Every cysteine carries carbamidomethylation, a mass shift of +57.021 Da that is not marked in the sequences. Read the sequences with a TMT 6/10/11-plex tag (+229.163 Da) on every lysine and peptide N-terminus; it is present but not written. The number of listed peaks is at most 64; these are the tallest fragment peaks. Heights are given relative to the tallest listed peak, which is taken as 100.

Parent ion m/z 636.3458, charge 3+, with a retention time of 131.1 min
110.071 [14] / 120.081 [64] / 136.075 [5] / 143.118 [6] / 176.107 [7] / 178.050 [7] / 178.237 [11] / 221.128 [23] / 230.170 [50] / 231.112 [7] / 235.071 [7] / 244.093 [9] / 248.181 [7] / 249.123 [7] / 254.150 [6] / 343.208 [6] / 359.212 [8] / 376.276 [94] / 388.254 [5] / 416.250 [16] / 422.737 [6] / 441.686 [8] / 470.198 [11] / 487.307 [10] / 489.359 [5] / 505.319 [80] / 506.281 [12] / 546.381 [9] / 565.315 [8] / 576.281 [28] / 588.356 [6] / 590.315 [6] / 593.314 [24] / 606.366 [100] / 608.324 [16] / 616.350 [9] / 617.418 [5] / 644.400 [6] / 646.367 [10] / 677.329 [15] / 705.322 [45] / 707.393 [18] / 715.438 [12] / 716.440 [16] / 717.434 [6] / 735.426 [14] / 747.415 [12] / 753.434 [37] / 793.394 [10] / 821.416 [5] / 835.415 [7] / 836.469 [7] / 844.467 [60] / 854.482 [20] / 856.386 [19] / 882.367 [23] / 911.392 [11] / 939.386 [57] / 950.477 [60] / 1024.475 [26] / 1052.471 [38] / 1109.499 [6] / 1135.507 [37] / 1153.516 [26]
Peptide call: FGSSVAGDIPTGFVAPR 0.99
Molecular formula: C84[13C]4H136N21[15N]O25
Theoretical neutral mass: 1906.0152 Da
Mass error: +0.2 ppm
Backbone bonds with an ion: 7 of 16
Source protein: Solute carrier family 26 member 1 (SLC26A1, A0ABI7VVQ9)
Location: 341-357
Precursor neutral mass: 1906.016 Da
Residues the ladder does not order: F1-S4, A6-D8, G12-V14, A15-R17
Peak assignments:
* 120.081 = imm(F)
* 230.170 = whole tag
* 244.093 = internal-AGD
* 343.208 = y3
* 416.250 = b2-H2O
* 422.737 = y8^2
* 590.315 = b4-H2O
* 608.324 = b4
* 646.367 = y6
* 707.393 = b5
* 747.415 = y7
* 844.467 = y8
* 950.477 = b8

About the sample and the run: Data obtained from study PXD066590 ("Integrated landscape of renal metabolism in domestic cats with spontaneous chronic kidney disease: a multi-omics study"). The sample was obtained from Felis catus. Digested with trypsin. For these measurements the instrument was Orbitrap Fusion Lumos.